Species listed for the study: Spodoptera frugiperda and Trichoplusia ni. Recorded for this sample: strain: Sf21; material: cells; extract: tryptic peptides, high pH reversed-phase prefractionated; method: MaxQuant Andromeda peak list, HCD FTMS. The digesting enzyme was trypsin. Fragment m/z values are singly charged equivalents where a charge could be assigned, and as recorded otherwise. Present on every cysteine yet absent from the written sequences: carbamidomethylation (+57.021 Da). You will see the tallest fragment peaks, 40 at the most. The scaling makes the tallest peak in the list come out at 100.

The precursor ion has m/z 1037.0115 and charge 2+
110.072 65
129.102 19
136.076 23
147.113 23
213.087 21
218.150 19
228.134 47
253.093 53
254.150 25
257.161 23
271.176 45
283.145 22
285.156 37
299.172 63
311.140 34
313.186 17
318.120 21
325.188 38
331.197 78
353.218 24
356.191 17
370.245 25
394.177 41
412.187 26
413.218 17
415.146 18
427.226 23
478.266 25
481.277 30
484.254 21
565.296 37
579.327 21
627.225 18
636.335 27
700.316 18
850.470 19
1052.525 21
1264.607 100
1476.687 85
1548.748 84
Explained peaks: [(147.113, "y_1+"), (331.197, "y_3+"), (478.266, "y_4+"), (565.296, "y_5+"), (636.335, "y_6+"), (850.470, "y_8+"), (1052.525, "y_10+"), (1264.607, "y_12+"), (1476.687, "y_14+"), (228.134, "b_3+"), (299.172, "b_4+"), (129.102, "y_1-H2O+"), (313.186, "y_3-H2O+"), (579.327, "b_8-H2O+"), (271.176, "a_4+"), (213.087, "int(PD)"), (285.156, "int(GGAV)"), (415.146, "int(DPDS)"), (627.225, "int(PDPDSD)")]
Rank 1: LGGAVGAAPDPDSDTLASFPSK [99%]
Calculated monoisotopic mass: 2072.0062 Da; Precursor mass error: +1.1 ppm; Intensity explained: 53%; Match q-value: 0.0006; Measured neutral mass: 2072.008 Da; Order not fixed by the main ion series: L1-G3, V5-A8, P9-D10, P11-D12, S13-D14, T15-L16, P20-S21